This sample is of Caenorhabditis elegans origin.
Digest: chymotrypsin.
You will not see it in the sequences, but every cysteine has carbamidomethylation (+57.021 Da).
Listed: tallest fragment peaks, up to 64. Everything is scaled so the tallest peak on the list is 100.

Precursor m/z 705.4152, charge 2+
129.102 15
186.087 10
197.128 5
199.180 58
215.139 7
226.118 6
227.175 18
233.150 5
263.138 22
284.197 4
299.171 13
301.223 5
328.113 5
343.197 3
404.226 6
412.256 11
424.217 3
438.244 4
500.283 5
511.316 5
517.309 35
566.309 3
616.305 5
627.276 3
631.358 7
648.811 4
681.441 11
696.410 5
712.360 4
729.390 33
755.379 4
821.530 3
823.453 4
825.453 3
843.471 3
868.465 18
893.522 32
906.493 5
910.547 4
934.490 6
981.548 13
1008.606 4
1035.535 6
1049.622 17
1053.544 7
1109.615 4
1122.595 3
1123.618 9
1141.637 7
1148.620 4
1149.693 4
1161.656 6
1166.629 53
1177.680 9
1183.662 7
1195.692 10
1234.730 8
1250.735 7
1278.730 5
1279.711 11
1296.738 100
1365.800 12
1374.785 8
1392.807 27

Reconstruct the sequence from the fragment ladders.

The precursor's neutral mass is 1408.816 Da, given m/z 705.4152 and charge 2+.

y ladder, read from the C-terminal end, beginning with water plus a proton (19.018):
y2 233.150: +214.132 = a gap, perhaps L/I + T
y4 517.309: +284.159 = a gap, perhaps Q + R
y6 729.390: +212.081 = a gap, perhaps D + P
y? 1183.662: +454.272 = an unresolved gap
y? 1296.738: +113.076 = L/I
From the final y ion to the whole peptide (MH+): 113.09 = L/I

b ladder (N-terminus first), start = proton (1.007):
b2 227.175: +226.168 = maybe L/I + L/I
b3 284.197: +57.022 = G
b4 412.256: +128.059 = Q
b6 681.441: +269.185 = a gap, perhaps L/I + R
b8 893.522: +212.081 = a gap, perhaps D + P
b9 1049.622: +156.100 = R
b10 1177.680: +128.058 = Q
b11 1278.730: +101.050 = T
End of the b ladder to MH+ - H2O: 113.08 = L/I

What the steps support is LLGQ<gap 269.185><gap 212.081>RQTL; they leave the rest open. Any L could be I.

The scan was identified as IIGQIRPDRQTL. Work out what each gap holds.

269.185 Da is IR, whose residues add up to 269.185.
212.081 Da is PD, whose residues add up to 212.080.
Peptide mass: 1408.815 Da (calculated).

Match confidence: very high
Peak labels: y11 1296.738; a2 199.180; y10-NH3 1166.629; y4 517.309; y6 729.390; b8 893.522; b2 227.175; y7-NH3 868.465; b9 1049.622; y8-NH3 981.548; int(IGQ) 299.171; y11-NH3 1279.711; b4 412.256; b6 681.441; int(GQ) 186.087; b10 1177.680; y2-H2O 215.139; a11 1250.735; b11-NH3++ 631.358; y10 1183.662; b11 1278.730; y4-NH3 500.283; y2 233.150; p-H2O++ 696.410; y6-NH3 712.360; a10 1149.693; b3 284.197; y9-NH3 1109.615; y3-H2O 343.197